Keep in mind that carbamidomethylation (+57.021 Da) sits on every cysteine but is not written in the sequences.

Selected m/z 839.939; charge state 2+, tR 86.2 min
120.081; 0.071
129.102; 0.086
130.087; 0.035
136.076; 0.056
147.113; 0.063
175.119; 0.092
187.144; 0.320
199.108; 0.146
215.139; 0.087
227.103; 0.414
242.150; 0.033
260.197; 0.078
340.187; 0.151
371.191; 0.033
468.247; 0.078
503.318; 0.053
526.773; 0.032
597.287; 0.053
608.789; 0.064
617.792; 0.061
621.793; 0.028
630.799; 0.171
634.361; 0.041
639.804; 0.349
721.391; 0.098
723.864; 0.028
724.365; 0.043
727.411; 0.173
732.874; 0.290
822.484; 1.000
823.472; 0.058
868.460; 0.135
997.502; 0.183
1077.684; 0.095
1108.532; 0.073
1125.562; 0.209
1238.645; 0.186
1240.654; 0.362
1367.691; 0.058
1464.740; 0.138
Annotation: 120.081 is immonium F; 129.102 is y1-H2O; 130.087 is y1-NH3; 147.113 is y1; 187.144 is a2; 215.139 is b2; 260.197 is y2; 340.187 is internal LPE; 371.191 is internal EIQ; 468.247 is internal PEIQ; 503.318 is y5; 597.287 is internal PEIQE; 634.361 is y6; 721.391 is y7; 723.864 is y13-H2O^2; 724.365 is y13-NH3^2; 732.874 is y13^2; 868.460 is y8; 997.502 is y9; 1108.532 is y10-NH3; 1125.562 is y10; 1238.645 is y11; 1367.691 is y12; 1464.740 is y13
Putative peptide: TLPEIQEFSMSGVLK (very high, 99%)
Modified residues: none
Formula: C75H123N17O24S
Calculated monoisotopic mass: 1677.8648 Da
Measured neutral mass: 1677.863 Da

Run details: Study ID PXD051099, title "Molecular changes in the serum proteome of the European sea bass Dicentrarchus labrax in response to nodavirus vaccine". Source species: Dicentrarchus labrax. Recorded for this sample: material: blood serum. Peptides were generated by digestion with trypsin. Instrument for these spectra: Orbitrap Exploris 480.